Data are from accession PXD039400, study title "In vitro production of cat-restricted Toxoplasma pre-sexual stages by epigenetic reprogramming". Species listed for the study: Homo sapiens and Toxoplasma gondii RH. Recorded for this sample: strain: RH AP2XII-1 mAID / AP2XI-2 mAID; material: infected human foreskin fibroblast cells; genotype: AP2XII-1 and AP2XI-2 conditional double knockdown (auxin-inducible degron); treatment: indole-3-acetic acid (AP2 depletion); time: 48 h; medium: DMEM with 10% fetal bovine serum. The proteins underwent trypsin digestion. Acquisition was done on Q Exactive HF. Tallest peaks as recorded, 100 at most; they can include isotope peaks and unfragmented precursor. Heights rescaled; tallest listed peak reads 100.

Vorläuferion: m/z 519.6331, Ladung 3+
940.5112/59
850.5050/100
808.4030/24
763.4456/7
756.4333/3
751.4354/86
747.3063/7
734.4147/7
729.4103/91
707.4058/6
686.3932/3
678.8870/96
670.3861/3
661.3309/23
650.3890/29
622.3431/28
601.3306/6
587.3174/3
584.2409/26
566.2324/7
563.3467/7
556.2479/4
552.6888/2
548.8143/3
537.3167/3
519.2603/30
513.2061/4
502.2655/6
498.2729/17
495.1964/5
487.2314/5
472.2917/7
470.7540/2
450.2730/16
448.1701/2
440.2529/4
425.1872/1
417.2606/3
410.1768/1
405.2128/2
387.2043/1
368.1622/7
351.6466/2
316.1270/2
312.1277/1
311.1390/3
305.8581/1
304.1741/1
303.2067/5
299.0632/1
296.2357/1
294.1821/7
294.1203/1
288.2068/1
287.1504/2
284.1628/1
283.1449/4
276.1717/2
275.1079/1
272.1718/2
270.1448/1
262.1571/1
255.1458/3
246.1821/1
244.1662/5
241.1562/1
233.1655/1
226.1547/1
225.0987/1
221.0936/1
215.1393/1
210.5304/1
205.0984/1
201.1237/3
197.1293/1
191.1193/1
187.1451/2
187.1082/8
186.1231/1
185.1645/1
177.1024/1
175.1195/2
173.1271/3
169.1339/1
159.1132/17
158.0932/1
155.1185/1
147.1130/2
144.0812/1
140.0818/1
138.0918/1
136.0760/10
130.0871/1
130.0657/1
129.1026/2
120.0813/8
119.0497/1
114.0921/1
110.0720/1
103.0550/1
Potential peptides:
1. VTLFRPLEESIPR (very strong)
Monoisotopic mass: 1555.8722 Da
Precursor error: +3.4 ppm
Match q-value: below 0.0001
From protein: MaoC family domain-containing protein (BN1205_026360, B6KJ35)
Species: Toxoplasma gondii
Observed mass: 1555.877 Da
Stretches of unproven order: P6-E8, S10-I11
Annotated peaks: 120.0813: imm F, 158.0932: y1-NH3, 173.1271: a2, 175.1195: y1, 201.1237: b2, 255.1458: y2-NH3, 272.1718: y2, 417.2606: internal LFR, 472.2917: y4, 548.8143: y9^2+, 601.3306: y5, 622.3431: y10^2+, 678.8870: y11^2+, 729.4103: y12^2+, 940.5112: y8
Probably mixed in: SVVTSIFGVK [z=2] - 147.1130: y1, 187.1082: b2, 246.1821: y2, 450.2730: y4, 650.3890: y6, 734.4147: b7, 751.4354: y7, 850.5050: y8